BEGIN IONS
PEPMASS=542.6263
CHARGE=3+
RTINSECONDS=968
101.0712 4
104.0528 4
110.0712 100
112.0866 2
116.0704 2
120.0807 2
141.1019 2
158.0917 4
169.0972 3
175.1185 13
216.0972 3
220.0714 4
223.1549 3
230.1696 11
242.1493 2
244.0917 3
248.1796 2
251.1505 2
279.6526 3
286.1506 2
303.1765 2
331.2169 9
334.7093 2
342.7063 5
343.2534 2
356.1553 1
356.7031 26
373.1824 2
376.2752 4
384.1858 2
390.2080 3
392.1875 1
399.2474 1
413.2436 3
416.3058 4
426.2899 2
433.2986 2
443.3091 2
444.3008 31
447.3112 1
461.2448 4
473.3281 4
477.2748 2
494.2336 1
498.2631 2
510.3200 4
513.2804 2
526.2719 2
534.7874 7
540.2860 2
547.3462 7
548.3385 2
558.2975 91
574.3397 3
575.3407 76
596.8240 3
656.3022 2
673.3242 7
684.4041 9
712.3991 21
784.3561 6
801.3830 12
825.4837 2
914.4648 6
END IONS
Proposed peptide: [TMT6plex]-TIMHIQDPASQR (99%)
Mods: a TMT 6/10/11-plex tag on the N-terminus | Calculated monoisotopic mass: 1624.8558 Da | Error: +0.8 ppm | Explained intensity: 91% | Bonds covered: 11 of 11 | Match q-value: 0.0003
Marked peaks:
- y1, 175.1185
- y2, 303.1765
- y3, 390.2080
- y4, 461.2448
- y5, 558.2975
- y5 2+, 279.6526
- y6, 673.3242
- y7, 801.3830
- y8, 914.4648
- b1, 331.2169
- b2, 444.3008
- b3, 575.3407
- b4, 712.3991
- b4 2+, 356.7031
- b5, 825.4837
- b5 2+, 413.2436
- b6 2+, 477.2748
- b7 2+, 534.7874
- y1-NH3, 158.0917
- y2-NH3, 286.1506
- y3-NH3, 373.1824
- y5-H2O, 540.2860
- y6-NH3, 656.3022
- y7-NH3, 784.3561
- y7-H2O 2+, 392.1875
- b2-H2O, 426.2899
- a2, 416.3058
- a3, 547.3462
- a4, 684.4041
- internal-PA-CO, 141.1019
- internal-PA, 169.0972
- internal-SQ, 216.0972
- internal-HI-CO, 223.1549
- internal-IQ, 242.1493
- internal-QD, 244.0917
- internal-HI, 251.1505
- internal-PASQ, 384.1858
- internal-HIQD, 494.2336
- Q immonium, 101.0712
- M immonium, 104.0528
- H immonium, 110.0712
- R-NH3 immonium, 112.0866
- cleaved tag, 230.1696

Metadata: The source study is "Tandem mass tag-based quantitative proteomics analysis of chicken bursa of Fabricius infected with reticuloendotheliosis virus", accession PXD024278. Sample origin: Gallus gallus. The sample: strain: specific-pathogen-free chicken; material: bursa of Fabricius; fraction: 5. The protein sample was treated with trypsin for digestion. Recorded with HCD fragmentation (instrument: Q Exactive Plus).